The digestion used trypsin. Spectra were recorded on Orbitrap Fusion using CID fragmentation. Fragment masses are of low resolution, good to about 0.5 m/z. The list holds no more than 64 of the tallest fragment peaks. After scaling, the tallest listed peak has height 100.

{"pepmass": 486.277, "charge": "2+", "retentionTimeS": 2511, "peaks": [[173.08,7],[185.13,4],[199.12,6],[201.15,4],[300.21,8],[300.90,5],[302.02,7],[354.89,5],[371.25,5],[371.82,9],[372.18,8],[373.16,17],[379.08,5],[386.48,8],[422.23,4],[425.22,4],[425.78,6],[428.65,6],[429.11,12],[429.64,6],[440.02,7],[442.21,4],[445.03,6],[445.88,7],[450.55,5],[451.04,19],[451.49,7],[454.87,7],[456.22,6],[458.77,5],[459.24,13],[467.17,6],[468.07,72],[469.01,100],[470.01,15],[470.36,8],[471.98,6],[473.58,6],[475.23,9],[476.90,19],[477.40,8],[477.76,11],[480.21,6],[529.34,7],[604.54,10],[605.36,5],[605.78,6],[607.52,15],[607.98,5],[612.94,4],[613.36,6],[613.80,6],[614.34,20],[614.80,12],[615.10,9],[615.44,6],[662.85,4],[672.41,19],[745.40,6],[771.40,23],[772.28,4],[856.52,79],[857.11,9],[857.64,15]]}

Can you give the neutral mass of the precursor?
The m/z less the proton mass (1.00728), all multiplied by 2, is 970.539 Da.

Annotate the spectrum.
y6 at 672.41 | y7 at 771.40 | y7^2 at 386.48 | b2 at 201.15 | b3 at 300.21 | b4 at 371.25 | b6 at 613.36 | b8 at 856.52 | a2 at 173.08 | y7 isotope at 772.28

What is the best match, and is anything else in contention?
1. SLVALEDKP (prob. 0.95)

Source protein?
Uncharacterized protein At3g15351 (At3g15351, Q84WR6), residues 157 to 165.

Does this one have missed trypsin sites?
No missed cleavages.

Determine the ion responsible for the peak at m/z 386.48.
The peak at m/z 386.48 belongs to y7^2, i.e. the last 7 residues (VALEDKP), charge 2+.

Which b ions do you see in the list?
b2, b3, b4, b6 and b8.